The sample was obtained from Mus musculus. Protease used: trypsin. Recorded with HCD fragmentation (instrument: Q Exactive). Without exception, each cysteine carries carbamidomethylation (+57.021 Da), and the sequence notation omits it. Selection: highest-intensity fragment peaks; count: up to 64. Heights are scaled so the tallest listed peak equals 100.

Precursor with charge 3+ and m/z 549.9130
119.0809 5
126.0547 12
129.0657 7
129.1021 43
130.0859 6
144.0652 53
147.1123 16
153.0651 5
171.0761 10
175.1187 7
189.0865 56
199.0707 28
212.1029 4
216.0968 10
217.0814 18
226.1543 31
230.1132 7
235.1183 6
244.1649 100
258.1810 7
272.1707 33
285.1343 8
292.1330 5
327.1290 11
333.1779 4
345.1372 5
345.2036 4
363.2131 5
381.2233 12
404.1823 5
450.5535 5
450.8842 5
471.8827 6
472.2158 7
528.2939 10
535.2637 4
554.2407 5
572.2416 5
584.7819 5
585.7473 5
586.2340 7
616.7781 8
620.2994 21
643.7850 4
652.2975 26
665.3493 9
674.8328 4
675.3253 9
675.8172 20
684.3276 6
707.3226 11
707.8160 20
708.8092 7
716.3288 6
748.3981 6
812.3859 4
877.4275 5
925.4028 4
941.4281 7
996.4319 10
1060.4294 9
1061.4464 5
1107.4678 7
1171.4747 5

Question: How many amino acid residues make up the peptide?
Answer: 13 residues in total.

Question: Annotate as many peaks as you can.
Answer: y1-H2O at 129.1021, y1-NH3 at 130.0859, y1 at 147.1123, a2 at 189.0865, b2-H2O at 199.0707, int TQ-H2O at 212.1029, b2 at 217.0814, y2-H2O at 226.1543, int TQ at 230.1132, int HP at 235.1183, y2 at 244.1649, int HF at 285.1343, int M[+31.9898]K at 292.1330, b3-H2O at 327.1290, y5²⁺ at 333.1779, b3 at 345.1372, y3-H2O at 363.2131, y3 at 381.2233, y4 at 528.2939, y8²⁺ at 535.2637, y9-CH4SO²⁺ at 584.7819, y9²⁺ at 616.7781, y10-CH4SO²⁺ at 620.2994, y10-NH3²⁺ at 643.7850, y10²⁺ at 652.2975, y5 at 665.3493, y11-CH4SO²⁺ at 684.3276, y11-H2O²⁺ at 707.3226, y11-NH3²⁺ at 707.8160, y11²⁺ at 716.3288, y6 at 812.3859, y7-CH4SO at 877.4275, y7 at 941.4281

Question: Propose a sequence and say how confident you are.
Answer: DTQAM[+31.9898]KEM[+15.9949]HFHPK
Chance of being right: 0.90

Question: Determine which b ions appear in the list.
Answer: b2 and b3.

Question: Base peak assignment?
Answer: Ion y2 is the peak at m/z 244.1649: the last 2 residues (PK), charge 1+.